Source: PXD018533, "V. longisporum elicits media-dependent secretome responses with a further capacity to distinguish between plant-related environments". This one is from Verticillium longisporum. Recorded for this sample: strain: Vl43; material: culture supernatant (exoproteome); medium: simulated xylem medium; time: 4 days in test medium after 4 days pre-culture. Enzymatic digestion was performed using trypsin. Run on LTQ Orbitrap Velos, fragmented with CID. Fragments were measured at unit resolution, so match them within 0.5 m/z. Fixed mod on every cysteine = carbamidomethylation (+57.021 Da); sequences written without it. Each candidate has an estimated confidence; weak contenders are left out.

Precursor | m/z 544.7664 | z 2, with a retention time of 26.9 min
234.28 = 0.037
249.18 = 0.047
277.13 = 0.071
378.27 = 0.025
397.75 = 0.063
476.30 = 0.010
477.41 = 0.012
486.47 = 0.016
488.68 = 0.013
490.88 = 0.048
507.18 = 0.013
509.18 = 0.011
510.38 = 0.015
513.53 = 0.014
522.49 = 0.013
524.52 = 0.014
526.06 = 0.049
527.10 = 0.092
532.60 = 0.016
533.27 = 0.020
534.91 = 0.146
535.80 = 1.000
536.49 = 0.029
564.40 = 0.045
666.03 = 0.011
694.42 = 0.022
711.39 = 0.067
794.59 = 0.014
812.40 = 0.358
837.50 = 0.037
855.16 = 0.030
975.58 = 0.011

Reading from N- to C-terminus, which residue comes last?
It is lysine (K).

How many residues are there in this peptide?
9 residues in total.

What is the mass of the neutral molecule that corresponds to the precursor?
It comes to 1087.518 Da, via (m/z − 1.00728) × 2.

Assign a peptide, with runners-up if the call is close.
1. LYTFSQDSK - 99%

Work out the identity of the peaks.
y(2) = 234.28, y(5) = 564.40, y(6) = 711.39, y(7) = 812.40, b(2) = 277.13, b(3) = 378.27, y(6)-NH3 = 694.42, y(7)-H2O^2 = 397.75, b(7)-H2O = 837.50, a(2) = 249.18, precursor-H2O^2 = 535.80

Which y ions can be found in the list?
y2, y5, y6 and y7.

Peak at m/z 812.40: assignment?
At m/z 812.40: y(7), corresponding to the last 7 residues (TFSQDSK), charge 1+.

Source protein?
ADF-H domain-containing protein (BN1708_017289, A0A0G4KY17), residues 111 to 119 (shared; other genes: 3).